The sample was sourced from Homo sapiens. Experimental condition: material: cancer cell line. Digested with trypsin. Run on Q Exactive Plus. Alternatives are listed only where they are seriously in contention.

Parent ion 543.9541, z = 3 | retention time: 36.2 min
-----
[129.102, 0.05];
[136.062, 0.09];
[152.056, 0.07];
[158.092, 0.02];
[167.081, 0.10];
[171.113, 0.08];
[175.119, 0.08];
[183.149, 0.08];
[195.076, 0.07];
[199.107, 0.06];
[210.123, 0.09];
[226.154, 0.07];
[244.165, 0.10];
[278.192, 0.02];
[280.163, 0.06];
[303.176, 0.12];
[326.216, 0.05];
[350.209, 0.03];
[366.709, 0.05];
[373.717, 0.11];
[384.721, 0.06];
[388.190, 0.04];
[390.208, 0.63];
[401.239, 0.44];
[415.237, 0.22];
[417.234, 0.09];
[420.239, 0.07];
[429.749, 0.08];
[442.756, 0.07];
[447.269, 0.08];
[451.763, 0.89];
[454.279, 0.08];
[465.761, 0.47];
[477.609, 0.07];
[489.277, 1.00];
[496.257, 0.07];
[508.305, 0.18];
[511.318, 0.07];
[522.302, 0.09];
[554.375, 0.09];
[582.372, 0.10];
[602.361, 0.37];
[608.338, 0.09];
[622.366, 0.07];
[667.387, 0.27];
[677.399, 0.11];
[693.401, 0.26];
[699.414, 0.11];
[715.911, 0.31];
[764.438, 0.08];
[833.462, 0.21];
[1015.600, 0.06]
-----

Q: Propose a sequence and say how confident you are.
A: TPVRPAAAS(+79.97)PIVSGAR, high

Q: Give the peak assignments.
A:
mz,ion
489.28,y5
390.21,y4
465.76,b10-H3PO4++
602.36,y6
715.91,y15-H3PO4++
667.39,y14-H3PO4++
693.40,b7
833.46,b9-H3PO4
303.18,y3
373.72,b8-H2O++
699.41,y7
522.30,b11-H3PO4++
417.23,b9-H3PO4++
764.44,b8
454.28,b4
175.12,y1
171.11,a2
622.37,b6
420.24,y9-H3PO4++
199.11,b2
280.16,b3-H2O
384.72,y8-H3PO4++
350.21,y7++
158.09,y1-NH3

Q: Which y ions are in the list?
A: y1, y3, y4, y5, y6 and y7.

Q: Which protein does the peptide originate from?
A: Lysine-specific demethylase 2A (KDM2A, Q9Y2K7), residues 550 to 565.

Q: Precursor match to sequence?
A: The theoretical m/z is 543.9539, which gives an error of +0.3 ppm.